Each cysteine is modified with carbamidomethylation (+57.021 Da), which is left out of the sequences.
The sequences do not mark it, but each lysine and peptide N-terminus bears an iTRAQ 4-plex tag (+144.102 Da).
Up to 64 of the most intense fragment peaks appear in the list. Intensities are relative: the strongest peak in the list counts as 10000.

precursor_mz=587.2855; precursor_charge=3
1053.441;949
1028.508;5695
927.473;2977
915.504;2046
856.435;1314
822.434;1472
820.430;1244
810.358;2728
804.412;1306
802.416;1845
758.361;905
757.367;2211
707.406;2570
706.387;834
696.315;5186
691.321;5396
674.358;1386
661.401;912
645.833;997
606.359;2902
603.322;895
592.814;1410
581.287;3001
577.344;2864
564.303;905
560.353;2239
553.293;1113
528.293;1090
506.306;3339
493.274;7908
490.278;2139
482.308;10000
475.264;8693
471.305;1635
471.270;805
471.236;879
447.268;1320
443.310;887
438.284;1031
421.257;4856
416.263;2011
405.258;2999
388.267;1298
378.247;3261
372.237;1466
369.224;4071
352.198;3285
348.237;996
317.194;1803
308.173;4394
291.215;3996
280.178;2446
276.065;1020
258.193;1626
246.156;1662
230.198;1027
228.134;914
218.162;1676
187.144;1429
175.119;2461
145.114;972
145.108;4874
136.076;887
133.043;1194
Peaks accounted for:
- y1 +K, 291.22
- y2 +S, 378.25
- y3 +S[Formyl], 493.27
- y4 +I, 606.36
- y5 +T, 707.41
- y6 +D, 822.43
- b1 +Y, 308.17
- b2 +I, 421.26
- b3 +C, 581.29
- b4 +D, 696.32
- b5 +N, 810.36
- b7 +QD, 1053.44
- y3-H2O, 475.26
- a1, 280.18
- a3, 553.29
- immonium C(cam), 133.04
- immonium Y, 136.08
- tag ion, 145.11
Proposed peptides: {"YICDNQDTIS[Formyl]SK": "strong"}
Mods: formylation on S10
Theoretical neutral mass: 1758.8338 Da
Precursor error: +0.5 ppm
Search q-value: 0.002
From protein: Albumin (ALB, P02769)

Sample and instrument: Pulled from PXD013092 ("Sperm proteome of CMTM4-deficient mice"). The sample is from Mus musculus. Sample conditions: material: sperm; itraq mix: Cmtm4 knockout and wild type. Proteolysis was carried out with trypsin. What were the spectra measured on? Q Exactive.